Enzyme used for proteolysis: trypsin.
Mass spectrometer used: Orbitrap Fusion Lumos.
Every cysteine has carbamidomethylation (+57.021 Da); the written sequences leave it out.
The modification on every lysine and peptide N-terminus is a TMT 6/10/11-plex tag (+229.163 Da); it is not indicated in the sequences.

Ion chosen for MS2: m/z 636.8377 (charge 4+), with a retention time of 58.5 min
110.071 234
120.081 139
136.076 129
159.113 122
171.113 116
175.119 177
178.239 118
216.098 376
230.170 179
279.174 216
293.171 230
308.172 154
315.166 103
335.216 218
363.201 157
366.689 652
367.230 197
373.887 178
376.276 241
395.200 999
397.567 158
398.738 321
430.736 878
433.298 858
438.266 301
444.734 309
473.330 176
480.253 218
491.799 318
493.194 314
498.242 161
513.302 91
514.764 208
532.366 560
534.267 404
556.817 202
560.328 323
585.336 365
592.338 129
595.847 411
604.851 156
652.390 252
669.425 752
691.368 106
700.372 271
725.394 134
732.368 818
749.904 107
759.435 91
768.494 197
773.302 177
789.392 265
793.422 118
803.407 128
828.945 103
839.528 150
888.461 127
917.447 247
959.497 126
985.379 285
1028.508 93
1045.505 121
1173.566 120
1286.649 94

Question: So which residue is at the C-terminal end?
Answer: Residue: lysine (K).

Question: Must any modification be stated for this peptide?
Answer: Modified: yes (oxidation on M4).

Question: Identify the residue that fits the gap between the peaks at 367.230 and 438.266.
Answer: The spacing comes out at 71.036. That corresponds to alanine (A), residue mass 71.037.

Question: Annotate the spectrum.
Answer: y1 +K at 376.276 | y2 +G at 433.298 | y3 +V at 532.366 | y4 +H at 669.425 | y4(2+) at 335.216 | y5 +V at 768.494 | y6 +A at 839.528 | y8(2+) +GE at 513.302 | y9(2+) +S at 556.817 | y10(2+) +A at 592.338 | y12(2+) +ES at 700.372 | y13(2+) +V at 749.904 | y14(2+) +S at 793.422 | y15(2+) +A at 828.945 | b1 +H at 367.230 | b2 +A at 438.266 | b3 +F at 585.336 | b3(2+) at 293.171 | b4 +M[+15.9949] at 732.368 | b4(2+) at 366.689 | b5 +G at 789.392 | b5(2+) at 395.200 | b6 +V at 888.461 | b6(2+) at 444.734 | b7 +A at 959.497 | b7(2+) at 480.253 | y12-H2O(2+) at 691.368 | b5-CH4SO at 725.394 | b8-H2O(2+) at 514.764 | internal VA at 171.113 | internal ASG at 216.098 | internal AVH at 308.172 | internal GVAS at 315.166 | imm. H at 110.071 | imm. F at 120.081 | whole tag at 230.170

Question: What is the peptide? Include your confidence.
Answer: HAFM[+15.9949]GVASVESASGEAVHVGK (secure, 99%)